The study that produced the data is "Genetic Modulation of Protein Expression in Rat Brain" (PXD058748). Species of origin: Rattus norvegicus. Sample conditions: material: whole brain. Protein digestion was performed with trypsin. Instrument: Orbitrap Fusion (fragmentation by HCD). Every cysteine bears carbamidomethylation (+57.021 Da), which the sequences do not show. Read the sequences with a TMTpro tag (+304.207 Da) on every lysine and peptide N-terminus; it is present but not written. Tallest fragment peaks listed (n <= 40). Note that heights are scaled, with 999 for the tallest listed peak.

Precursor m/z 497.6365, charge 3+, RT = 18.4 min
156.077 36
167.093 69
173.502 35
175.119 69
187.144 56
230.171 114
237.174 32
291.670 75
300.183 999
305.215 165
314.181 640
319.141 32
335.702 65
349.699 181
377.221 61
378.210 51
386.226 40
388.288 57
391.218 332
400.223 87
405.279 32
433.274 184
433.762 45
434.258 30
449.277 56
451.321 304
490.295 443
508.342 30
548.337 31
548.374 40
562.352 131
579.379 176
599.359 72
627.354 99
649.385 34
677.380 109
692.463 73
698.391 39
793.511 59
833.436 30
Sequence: QGHATLQK, secure, 99%
Modifications: only the fixed ones | Elemental formula: C53[13C]14H113N15[15N]4O18 | Calculated monoisotopic mass: 1489.8862 Da | Mass error: +1.0 ppm | Explained intensity: 58% | Measured neutral mass: 1489.888 Da | Residues the ladder does not order: none
Peak annotations:
b(3) 2+: 314.181
b(2): 490.295
b(5)-H2O 2+: 391.218
y(1): 451.321
b(1): 433.274
b(4) 2+: 349.699
y(2): 579.379
tag ion: 305.215
y(2)-NH3: 562.352
b(3): 627.354
b(5) 2+: 400.223
y(3): 692.463
a(3): 599.359
y(4): 793.511
b(4): 698.391
a(1): 405.279